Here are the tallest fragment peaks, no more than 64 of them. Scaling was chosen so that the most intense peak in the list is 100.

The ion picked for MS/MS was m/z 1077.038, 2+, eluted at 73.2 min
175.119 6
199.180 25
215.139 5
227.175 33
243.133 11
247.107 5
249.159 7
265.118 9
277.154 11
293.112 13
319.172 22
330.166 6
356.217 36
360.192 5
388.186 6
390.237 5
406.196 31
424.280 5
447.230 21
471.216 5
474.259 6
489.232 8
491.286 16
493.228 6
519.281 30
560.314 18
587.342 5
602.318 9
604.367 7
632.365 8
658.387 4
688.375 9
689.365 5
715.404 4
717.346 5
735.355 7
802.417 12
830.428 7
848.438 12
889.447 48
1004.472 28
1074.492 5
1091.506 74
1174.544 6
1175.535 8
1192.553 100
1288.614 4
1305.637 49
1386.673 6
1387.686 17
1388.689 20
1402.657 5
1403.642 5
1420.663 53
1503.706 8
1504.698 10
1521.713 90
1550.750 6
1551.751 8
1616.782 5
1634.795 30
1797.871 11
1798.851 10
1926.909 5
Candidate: ILEYLTDLTSDSNQLQGSR, high, 99%
PTMs: none
Molecular formula: C91H149N25O35
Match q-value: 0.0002
Species: Segatella baroniae
Neutral mass: 2152.061 Da
Peak identities: 1192.553 [y11], 1521.713 [y14], 1091.506 [y10], 1420.663 [y13], 1305.637 [y12], 889.447 [y8], 356.217 [b3], 227.175 [b2], 406.196 [int LEY], 1634.795 [y15], 519.281 [b4], 1004.472 [y9], 199.180 [a2], 319.172 [y3], 447.230 [y4], 560.314 [y5], 491.286 [a4], 293.112 [int EY], 802.417 [y7], 848.438 [b7], 243.133 [int LE], 1797.871 [y16], 277.154 [int YL], 1504.698 [y14-NH3], 688.375 [y6], 265.118 [int EY-CO], 1503.706 [y14-H2O], 1175.535 [y11-NH3], 632.365 [b5], 249.159 [int YL-CO], 830.428 [b7-H2O], 604.367 [a5], 388.186 [int LEY-H2O], 175.119 [y1], 493.228 [int YLTD], 330.166 [int LTD], 1174.544 [y11-H2O], 1926.909 [y17], 215.139 [int LT], 1403.642 [y13-NH3], 1402.657 [y13-H2O], 1616.782 [y15-H2O], 715.404 [b6-H2O], 1288.614 [y12-NH3]

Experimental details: Sample species: Segatella baroniae B14. The sample: strain: B14; material: cells; medium: M2-B. Enzyme: trypsin. Mass spectrometer: Q Exactive HF. Fragmentation method: HCD.